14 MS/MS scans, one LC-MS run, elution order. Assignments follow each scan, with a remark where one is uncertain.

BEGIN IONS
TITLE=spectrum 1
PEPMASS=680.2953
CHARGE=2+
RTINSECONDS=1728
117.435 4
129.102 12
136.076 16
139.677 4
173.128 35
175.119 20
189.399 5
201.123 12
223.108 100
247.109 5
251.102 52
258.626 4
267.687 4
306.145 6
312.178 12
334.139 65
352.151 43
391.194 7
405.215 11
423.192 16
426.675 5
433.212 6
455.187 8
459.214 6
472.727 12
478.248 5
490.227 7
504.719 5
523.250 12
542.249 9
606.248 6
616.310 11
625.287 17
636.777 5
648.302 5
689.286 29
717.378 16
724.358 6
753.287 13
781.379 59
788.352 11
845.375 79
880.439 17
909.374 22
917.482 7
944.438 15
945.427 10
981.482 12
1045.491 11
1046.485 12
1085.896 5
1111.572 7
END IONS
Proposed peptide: SYTVGVM[Dioxidation]MM[Oxidation]HR (45%); or SYTVGVMM[Dioxidation]M[Oxidation]HR (40%)
From protein: Serpin H1 (SERPINH1, P50454) | Residues: 229-239
Assigned peaks under the best match:
136.08  immonium Y
173.13  int TV-CO
175.12  y1
201.12  int TV
223.11  a2
251.10  b2
312.18  y2
334.14  b3-H2O
352.15  b3
423.19  y7-CH4SO++
426.68  y6++
433.21  b4-H2O
455.19  y7++
459.21  y3
490.23  b5-H2O
636.78  y10++
689.29  y5-CH4SO
753.29  y5
788.35  y6-CH4SO
845.38  y7-CH4SO
909.37  y7
944.44  y8-CH4SO
1045.49  y9-CH4SO
1046.49  y9-CH4SO 13C

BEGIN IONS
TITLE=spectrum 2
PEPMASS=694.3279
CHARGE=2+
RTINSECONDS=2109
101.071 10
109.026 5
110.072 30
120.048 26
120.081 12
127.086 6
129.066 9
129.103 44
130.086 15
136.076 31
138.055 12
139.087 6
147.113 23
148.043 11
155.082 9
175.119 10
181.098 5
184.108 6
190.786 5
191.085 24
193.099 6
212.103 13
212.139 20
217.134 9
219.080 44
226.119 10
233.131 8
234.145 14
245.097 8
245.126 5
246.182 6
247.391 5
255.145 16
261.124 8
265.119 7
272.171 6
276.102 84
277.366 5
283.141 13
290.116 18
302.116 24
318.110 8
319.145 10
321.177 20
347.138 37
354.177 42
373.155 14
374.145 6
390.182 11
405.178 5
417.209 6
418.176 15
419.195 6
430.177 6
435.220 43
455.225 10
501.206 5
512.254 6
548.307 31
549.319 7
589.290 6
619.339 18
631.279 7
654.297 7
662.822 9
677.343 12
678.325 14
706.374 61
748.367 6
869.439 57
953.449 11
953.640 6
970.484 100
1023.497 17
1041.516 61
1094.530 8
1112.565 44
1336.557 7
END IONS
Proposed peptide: GAM[Oxidation]AATYSALNSSK (99%)
Explained intensity: 68% | From protein: Ribosomal protein S6 kinase alpha-1 (RPS6KA1, Q15418) | Residues: 696-709
Assigned peaks:
101.07  a2
129.07  b2
129.10  y1-H2O
130.09  y1-NH3
136.08  immonium Y
147.11  y1
191.09  int AM[Oxidation]-CO
212.10  b3-CH4SO
219.08  int AM[Oxidation]
234.15  y2
265.12  int TY
276.10  b3
283.14  b4-CH4SO
290.12  int AM[Oxidation]A
319.15  a4
321.18  y3
347.14  b4
354.18  b5-CH4SO
390.18  a5
417.21  y4-H2O
418.18  b5
435.22  y4
455.23  b6-CH4SO
512.25  y10-H2O++
548.31  y5
619.34  y6
706.37  y7
869.44  y8
953.45  b10
970.48  y9
1041.52  y10
1112.57  y11

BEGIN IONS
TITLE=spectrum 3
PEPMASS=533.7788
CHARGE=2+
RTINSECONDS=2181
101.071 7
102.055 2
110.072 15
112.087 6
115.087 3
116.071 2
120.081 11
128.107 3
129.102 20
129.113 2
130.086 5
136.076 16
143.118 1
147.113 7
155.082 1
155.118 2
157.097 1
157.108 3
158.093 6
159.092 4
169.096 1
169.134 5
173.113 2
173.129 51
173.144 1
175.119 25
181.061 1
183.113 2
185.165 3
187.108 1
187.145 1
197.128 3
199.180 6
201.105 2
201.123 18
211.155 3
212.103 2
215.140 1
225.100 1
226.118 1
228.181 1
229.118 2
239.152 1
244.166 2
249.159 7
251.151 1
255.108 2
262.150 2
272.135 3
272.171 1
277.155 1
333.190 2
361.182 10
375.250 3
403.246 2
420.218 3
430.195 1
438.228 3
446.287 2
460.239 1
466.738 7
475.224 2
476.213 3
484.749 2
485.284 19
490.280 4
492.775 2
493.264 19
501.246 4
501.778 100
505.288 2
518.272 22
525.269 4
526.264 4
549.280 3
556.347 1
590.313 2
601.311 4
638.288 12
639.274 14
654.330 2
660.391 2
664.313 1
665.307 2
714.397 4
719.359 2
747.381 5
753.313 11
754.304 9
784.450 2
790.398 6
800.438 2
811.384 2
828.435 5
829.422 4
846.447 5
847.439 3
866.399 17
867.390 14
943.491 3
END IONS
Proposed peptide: RVFDM[Oxidation]LNR (75%)
Assigned peaks:
112.09  immonium R-NH3
120.08  immonium F
129.11  a1
157.11  y1-H2O
158.09  y1-NH3
175.12  y1
228.18  a2
239.15  b2-NH3
272.14  y2-NH3
375.25  a3
403.25  b3
485.28  y4-CH4SO
490.28  a4
501.25  b4-NH3
501.78  p-CH4SO++
518.27  b4
525.27  p-NH3++
549.28  y4
601.31  b5-CH4SO
664.31  y5
665.31  b5
714.40  b6-CH4SO
747.38  y6-CH4SO
811.38  y6
828.44  b7-CH4SO
846.45  y7-CH4SO

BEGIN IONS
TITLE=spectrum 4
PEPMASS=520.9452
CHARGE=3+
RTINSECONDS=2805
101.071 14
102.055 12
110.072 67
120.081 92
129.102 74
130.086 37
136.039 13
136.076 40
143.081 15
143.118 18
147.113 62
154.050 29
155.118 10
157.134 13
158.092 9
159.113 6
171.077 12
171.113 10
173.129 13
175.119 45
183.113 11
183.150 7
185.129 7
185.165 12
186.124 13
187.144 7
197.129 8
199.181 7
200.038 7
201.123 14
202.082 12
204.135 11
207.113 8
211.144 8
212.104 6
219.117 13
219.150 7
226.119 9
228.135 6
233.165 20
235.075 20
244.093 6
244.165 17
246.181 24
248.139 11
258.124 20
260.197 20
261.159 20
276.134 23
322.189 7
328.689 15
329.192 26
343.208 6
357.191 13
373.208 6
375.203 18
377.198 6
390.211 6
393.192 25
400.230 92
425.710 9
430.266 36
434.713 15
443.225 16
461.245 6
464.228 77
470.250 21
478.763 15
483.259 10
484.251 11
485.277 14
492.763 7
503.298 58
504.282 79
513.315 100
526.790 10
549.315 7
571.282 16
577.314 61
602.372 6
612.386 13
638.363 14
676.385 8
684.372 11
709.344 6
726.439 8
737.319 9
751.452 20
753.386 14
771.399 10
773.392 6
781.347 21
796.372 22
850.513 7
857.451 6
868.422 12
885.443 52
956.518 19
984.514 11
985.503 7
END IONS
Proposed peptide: K[Formyl]REELSNVLAAM[Oxidation]R (40%); or KREELS[Formyl]NVLAAM[Oxidation]R (25%)
Assigned peaks under the best match:
102.06  immonium E
129.10  a1
158.09  y1-NH3
175.12  y1
329.19  y3-CH4SO
377.20  b6-H2O++
393.19  y3
400.23  y4-CH4SO
434.71  b7-NH3++
443.23  b7++
464.23  y4
484.25  b8-NH3++
492.76  b8++
513.32  y5-CH4SO
571.28  b4
577.31  y5
612.39  y6-CH4SO
676.39  y6
684.37  b5
753.39  b6-H2O
771.40  b6
773.39  y7-NH3
857.45  a7
868.42  b7-NH3
885.44  b7
956.52  a8
984.51  b8

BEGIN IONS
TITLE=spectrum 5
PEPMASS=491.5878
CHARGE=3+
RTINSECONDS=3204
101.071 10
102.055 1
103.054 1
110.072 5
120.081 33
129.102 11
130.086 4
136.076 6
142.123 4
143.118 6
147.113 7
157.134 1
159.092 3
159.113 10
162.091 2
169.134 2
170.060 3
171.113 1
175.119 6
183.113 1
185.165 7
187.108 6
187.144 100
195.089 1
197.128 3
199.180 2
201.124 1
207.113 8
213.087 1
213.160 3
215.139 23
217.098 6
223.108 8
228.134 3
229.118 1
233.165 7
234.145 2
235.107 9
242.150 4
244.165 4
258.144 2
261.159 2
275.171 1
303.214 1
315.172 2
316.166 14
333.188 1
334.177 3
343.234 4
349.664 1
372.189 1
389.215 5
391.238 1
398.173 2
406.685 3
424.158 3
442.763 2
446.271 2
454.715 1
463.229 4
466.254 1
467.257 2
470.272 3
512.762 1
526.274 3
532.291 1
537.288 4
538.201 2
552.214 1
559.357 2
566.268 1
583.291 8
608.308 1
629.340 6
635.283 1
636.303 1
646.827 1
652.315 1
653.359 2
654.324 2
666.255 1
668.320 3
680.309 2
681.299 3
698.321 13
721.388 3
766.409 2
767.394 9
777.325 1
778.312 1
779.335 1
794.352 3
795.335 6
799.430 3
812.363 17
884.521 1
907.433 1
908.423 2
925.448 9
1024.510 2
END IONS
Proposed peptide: TLFSVINN[Deamidated]GHNQK (99%)
Explained intensity: 72% | From protein: Sister chromatid cohesion protein PDS5 homolog B (PDS5B, Q9NTI5) | Residues: 160-172
Assigned peaks:
101.07  immonium Q
110.07  immonium H
120.08  immonium F
129.10  y1-H2O
130.09  y1-NH3
147.11  y1
159.11  int SV-CO
185.17  int VI-CO
187.11  int SV
187.14  a2
195.09  int GH
197.13  b2-H2O
207.11  int FS-CO
213.16  int VI
215.14  b2
217.10  int FS-H2O
228.13  int IN
233.17  int LF-CO
235.11  int FS
258.14  y2-NH3
261.16  int LF
275.17  y2
316.17  int FSV-H2O
334.18  int FSV
349.66  y6++
372.19  y3-NH3
389.22  y3
398.17  y7-NH3++
406.69  y7++
424.16  int NN[Deamidated]GH
454.72  y8-NH3++
463.23  y8++
512.76  y9++
526.27  y4
566.27  y5-NH3
583.29  y5
681.30  y6-NH3
698.32  y6
795.34  y7-NH3
812.36  y7
908.42  y8-NH3
925.45  y8
1024.51  y9

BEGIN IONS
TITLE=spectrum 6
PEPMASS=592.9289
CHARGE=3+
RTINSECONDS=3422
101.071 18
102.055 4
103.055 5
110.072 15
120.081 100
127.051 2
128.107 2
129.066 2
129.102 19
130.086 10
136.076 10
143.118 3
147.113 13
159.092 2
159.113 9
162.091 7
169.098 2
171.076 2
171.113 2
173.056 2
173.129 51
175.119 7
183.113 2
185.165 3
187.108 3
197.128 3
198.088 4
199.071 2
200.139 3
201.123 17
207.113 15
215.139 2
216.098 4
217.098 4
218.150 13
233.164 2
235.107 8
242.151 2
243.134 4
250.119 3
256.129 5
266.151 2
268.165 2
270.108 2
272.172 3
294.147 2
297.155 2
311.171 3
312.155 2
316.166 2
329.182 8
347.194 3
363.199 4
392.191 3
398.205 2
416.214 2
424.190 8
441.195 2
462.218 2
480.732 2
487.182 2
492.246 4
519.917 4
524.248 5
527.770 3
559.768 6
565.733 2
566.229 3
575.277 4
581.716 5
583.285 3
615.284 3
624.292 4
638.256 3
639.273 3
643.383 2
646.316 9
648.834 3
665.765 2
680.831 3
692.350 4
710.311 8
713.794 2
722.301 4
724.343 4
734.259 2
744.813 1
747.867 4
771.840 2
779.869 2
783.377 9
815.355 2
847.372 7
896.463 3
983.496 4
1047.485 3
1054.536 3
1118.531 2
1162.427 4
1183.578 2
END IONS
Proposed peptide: ATDEDMQSLASLMSM[Oxidation]K picked at isotope +3 (25%); or ATDEDMQSLASLM[Oxidation]SMK picked at isotope +3 (10%)
Assigned peaks under the best match:
101.07  immonium Q
102.06  immonium E
129.10  y1-H2O
130.09  y1-NH3
147.11  y1
270.11  b3-H2O
294.15  y2
392.19  y7++
492.25  y9++
783.38  y7
896.46  y8
983.50  y9

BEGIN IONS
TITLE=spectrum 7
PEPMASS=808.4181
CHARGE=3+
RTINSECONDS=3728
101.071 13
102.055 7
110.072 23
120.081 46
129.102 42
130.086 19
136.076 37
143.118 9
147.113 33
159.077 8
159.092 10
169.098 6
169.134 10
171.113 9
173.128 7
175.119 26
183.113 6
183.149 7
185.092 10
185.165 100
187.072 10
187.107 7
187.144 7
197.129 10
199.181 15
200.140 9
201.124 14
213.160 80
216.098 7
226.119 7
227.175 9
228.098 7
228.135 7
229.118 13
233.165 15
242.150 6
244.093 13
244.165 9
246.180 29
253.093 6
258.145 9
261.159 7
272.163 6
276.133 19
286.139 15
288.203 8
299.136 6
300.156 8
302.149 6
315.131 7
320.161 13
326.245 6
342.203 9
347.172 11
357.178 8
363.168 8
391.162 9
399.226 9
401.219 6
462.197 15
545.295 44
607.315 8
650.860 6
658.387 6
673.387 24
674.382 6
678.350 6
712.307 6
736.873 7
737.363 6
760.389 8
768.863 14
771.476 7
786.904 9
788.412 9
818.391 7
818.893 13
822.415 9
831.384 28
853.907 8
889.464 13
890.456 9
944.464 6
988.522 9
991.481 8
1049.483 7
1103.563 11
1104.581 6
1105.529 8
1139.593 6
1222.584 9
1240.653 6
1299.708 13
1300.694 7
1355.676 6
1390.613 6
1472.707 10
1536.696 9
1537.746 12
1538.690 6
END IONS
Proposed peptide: VLLDAGFAVGEQSM[Oxidation]VTDKPSDVK picked at isotope +1 (90%)
Explained intensity: 51% | From protein: Tudor domain-containing protein 1 (TDRD1, Q9BXT4) | Residues: 666-688
Assigned peaks:
101.07  immonium Q
102.06  immonium E
120.08  immonium F
129.10  y1-H2O
130.09  y1-NH3
147.11  y1
185.17  a2
213.16  b2
228.14  int AVG
244.09  int DAG
246.18  y2
276.13  int AGF
286.14  int VGE
300.16  int LDA
315.13  int GEQ
326.25  b3
342.20  int LLD
347.17  int AGFA
357.18  int LDAG
391.16  int DAGF
545.30  y5
673.39  y6
768.86  y14++
788.41  y7
818.39  y15++
818.89  y15++ 13C
853.91  y16++
889.46  y8
988.52  y9
991.48  y19++
1105.53  y21++
1222.58  y11
1536.70  y14

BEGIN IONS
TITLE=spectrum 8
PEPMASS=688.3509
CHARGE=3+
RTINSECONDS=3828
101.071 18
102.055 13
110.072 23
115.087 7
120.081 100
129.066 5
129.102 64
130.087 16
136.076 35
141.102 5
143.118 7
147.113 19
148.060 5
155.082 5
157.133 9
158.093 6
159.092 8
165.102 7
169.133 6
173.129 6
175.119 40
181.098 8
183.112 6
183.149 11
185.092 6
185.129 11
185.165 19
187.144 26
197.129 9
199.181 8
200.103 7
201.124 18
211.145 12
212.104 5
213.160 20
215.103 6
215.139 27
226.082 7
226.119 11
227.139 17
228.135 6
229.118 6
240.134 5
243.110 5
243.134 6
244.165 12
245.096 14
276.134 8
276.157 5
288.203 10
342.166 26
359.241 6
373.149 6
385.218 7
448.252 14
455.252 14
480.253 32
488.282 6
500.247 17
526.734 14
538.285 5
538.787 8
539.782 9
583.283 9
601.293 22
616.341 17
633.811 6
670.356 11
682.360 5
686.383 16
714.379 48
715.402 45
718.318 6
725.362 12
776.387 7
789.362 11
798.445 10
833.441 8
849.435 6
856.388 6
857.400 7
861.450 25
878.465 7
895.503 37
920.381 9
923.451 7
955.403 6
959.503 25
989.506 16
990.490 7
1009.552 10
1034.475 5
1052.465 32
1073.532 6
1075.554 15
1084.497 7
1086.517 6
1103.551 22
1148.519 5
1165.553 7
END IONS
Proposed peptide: RIDDTIFQNPM[Oxidation]VQEAIR picked at isotope +1 (99%)
Explained intensity: 42% | From protein: E3 ubiquitin-protein ligase XIAP (XIAP, P98170) | Residues: 365-381
Assigned peaks:
101.07  immonium Q
102.06  immonium E
120.08  immonium F
158.09  y1-NH3
175.12  y1
288.20  y2
359.24  y3
385.22  b3
448.25  y8-CH4SO++
480.25  y8++
488.28  y4
500.25  b4
583.28  b5-H2O
601.29  b5
616.34  y5
686.38  a6
714.38  b6
715.40  y6
798.45  y7-CH4SO
861.45  b7
895.50  y8-CH4SO
959.50  y8
989.51  b8
1073.53  y9
1075.55  a9
1086.52  b9-NH3
1103.55  b9

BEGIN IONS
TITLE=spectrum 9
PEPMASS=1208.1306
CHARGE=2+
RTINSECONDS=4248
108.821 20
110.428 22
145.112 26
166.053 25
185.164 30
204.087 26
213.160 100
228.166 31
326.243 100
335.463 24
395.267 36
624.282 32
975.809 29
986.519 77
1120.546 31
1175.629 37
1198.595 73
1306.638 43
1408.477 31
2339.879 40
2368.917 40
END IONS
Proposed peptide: VLLIESLATM[Oxidation]EPDSRPELQEK picked at isotope +1 (60%)
Assigned peaks:
185.16  a2
213.16  b2
326.24  b3
986.52  y8
1175.63  p-CH4SO++
1198.60  y10

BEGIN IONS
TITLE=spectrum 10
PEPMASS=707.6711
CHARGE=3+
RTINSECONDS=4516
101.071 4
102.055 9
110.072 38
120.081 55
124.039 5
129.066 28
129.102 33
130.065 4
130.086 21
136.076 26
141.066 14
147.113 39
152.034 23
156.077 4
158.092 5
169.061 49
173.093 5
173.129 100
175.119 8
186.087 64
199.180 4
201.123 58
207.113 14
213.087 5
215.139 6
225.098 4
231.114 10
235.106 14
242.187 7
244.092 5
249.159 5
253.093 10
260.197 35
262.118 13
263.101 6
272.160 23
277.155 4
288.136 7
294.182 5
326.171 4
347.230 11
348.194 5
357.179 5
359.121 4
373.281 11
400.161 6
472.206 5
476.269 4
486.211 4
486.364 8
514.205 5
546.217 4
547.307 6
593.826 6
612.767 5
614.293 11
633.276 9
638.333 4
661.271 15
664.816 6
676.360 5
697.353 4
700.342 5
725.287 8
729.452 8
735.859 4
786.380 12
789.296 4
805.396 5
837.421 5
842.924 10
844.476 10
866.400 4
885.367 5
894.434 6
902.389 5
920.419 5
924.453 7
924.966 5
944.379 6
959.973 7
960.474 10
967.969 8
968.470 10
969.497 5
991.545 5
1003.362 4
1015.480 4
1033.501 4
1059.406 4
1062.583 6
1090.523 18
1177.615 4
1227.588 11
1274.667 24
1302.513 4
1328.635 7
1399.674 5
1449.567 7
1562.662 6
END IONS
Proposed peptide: GQFNFDHPDAFDNELILK picked at isotope +1 (80%); or GQFN[Deamidated]FDHPDAFDNELILK (10%)
From protein: Uridine-cytidine kinase 2 (UCK2, Q9BZX2) | Residues: 79-96
Assigned peaks under the best match:
101.07  immonium Q
102.06  immonium E
110.07  immonium H
120.08  immonium F
129.10  y1-H2O
130.09  y1-NH3
147.11  y1
158.09  a2
169.06  b2-NH3
186.09  b2
242.19  y2-H2O
260.20  y2
357.18  int NEL
359.12  int DNE
373.28  y3
400.16  int FDH
472.21  b8++
486.36  y4
514.21  int NFDH
546.22  int PDAFD
697.35  y12-H2O++
729.45  y6
844.48  y7
894.43  y15++
967.97  y16++
968.47  y16++ 13C
991.55  y8
1062.58  y9
1177.62  y10
1274.67  y11

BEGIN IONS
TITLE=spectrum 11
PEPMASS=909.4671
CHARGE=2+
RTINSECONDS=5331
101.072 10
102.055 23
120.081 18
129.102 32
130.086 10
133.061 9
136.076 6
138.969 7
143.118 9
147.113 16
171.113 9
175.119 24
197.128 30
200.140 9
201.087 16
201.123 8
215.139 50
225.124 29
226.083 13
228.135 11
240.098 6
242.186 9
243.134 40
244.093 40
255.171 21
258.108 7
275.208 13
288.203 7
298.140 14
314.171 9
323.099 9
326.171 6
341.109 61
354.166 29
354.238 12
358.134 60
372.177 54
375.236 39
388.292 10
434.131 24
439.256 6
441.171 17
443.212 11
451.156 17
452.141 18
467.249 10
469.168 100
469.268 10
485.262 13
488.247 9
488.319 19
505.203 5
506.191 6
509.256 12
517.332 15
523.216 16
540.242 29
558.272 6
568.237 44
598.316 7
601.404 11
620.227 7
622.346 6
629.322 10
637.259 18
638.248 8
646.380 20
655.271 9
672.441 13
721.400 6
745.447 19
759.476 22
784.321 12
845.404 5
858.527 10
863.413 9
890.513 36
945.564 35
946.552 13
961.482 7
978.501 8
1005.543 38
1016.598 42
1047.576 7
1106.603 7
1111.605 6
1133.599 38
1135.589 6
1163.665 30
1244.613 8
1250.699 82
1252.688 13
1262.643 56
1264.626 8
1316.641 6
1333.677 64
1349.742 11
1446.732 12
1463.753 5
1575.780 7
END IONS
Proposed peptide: EIEIAEQDMSALISLR (80%)
Assigned peaks:
101.07  immonium Q
102.06  a1
175.12  y1
215.14  a2
225.12  b2-H2O
243.13  b2
288.20  y2
314.17  int EIA
354.17  b3-H2O
372.18  b3
375.24  y3
443.21  int EIAE
467.25  b4-H2O
485.26  b4
488.32  y4
601.40  y5
672.44  y6
759.48  y7
890.51  y8
1005.54  y9
1133.60  y10
1262.64  y11
1316.64  y12-NH3
1333.68  y12

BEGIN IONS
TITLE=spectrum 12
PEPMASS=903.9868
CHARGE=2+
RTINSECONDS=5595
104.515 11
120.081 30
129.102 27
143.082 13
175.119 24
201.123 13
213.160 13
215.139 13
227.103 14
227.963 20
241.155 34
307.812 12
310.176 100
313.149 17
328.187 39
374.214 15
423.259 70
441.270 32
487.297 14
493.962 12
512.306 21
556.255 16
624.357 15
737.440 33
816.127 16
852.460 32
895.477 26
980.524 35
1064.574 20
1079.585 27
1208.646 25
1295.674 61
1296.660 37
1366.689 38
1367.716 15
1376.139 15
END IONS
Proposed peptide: [Formyl]-LVSLASEVQDLHLAQR (85%)
Explained intensity: 70% | From protein: Membrane-bound acylglycerophosphatidylinositol O-acyltransferase MBOAT7 (MBOAT7, Q96N66) | Residues: 112-127
Assigned peaks:
175.12  y1
201.12  int SL
213.16  a2
241.16  b2
310.18  b3-H2O
328.19  b3
374.21  y3
423.26  b4-H2O
441.27  b4
487.30  y4
512.31  b5
624.36  y5
737.44  y6
852.46  y7
895.48  p-NH3++
980.52  y8
1079.59  y9
1208.65  y10
1295.67  y11
1366.69  y12

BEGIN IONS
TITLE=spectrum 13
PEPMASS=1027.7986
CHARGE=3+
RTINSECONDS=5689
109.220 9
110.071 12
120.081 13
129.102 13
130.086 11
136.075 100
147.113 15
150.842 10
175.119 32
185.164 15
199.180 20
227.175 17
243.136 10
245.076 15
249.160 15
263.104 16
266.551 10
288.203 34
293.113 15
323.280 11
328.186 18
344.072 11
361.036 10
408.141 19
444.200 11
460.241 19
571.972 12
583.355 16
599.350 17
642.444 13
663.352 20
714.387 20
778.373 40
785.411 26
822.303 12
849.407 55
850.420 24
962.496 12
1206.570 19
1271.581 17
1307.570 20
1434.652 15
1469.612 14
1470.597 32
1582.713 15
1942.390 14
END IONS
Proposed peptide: DFILEHYSEDGYLYEDEIADLM[Oxidation]DLR picked at isotope +1 (90%)
Explained intensity: 58% | From protein: Rhophilin-2 (RHPN2, Q8IUC4) | Residues: 131-155
Assigned peaks:
110.07  immonium H
120.08  immonium F
136.08  immonium Y
175.12  y1
199.18  int IL-CO
227.18  int IL
243.14  int LE
245.08  int ED
263.10  b2
288.20  y2
293.11  int YE
408.14  int YED
599.35  y5-CH4SO
663.35  y5
778.37  y6
785.41  y7-CH4SO
849.41  y7
962.50  y8
1206.57  y10
1469.61  b12
1582.71  b13

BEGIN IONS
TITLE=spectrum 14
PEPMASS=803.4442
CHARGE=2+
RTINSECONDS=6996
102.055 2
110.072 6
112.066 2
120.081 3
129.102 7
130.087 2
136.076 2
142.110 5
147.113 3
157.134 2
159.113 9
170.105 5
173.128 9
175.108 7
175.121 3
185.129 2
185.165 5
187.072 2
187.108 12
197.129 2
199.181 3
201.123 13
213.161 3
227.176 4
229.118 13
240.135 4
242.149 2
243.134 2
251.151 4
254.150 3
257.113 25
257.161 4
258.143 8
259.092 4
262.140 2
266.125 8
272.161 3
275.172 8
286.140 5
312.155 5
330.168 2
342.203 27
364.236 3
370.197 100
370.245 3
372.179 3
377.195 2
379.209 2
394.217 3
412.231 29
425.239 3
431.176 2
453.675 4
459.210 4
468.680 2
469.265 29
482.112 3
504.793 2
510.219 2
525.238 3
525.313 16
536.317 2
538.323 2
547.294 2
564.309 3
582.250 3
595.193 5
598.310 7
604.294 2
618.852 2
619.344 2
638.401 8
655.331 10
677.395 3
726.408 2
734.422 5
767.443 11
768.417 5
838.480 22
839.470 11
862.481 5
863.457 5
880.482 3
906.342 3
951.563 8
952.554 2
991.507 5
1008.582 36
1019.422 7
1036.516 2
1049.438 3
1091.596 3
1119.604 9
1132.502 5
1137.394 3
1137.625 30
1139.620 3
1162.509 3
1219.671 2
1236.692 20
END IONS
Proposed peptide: [Formyl]-DLLVEGLAEILHQK (90%)
Explained intensity: 68% | From protein: Protein DOP1B (DOP1B, Q9Y3R5) | Residues: 334-347
Assigned peaks:
102.06  immonium E
110.07  immonium H
129.10  y1-H2O
130.09  y1-NH3
147.11  y1
157.13  int LA-CO
185.13  int LA
185.17  int LV-CO
187.07  int EG
199.18  int LL-CO
213.16  int LV
227.18  int LL
229.12  a2
242.15  int GLA
243.13  int EI
251.15  int LH
257.11  b2
257.16  y2-H2O
258.14  y2-NH3
266.13  int HQ
275.17  y2
286.14  int VEG
342.20  a3
364.24  int ILH
370.20  b3
379.21  int LHQ
394.22  y3-H2O
412.23  y3
469.27  b4
504.79  y9++
525.31  y4
598.31  b5
618.85  y11++
638.40  y5
655.33  b6
767.44  y6
768.42  b7
838.48  y7
951.56  y8
1008.58  y9
1137.63  y10
1219.67  y11-NH3
1236.69  y11

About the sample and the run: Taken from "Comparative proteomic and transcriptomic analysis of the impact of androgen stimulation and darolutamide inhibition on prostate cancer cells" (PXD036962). The sample was sourced from Homo sapiens. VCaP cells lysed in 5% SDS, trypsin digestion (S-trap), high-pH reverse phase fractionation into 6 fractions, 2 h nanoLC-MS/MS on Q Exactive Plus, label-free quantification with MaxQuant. Conditions of this sample: strain: VCaP; material: prostate cancer cell line. enzyme=trypsin. The instrument in this experiment was Q Exactive Plus; ions were fragmented by HCD.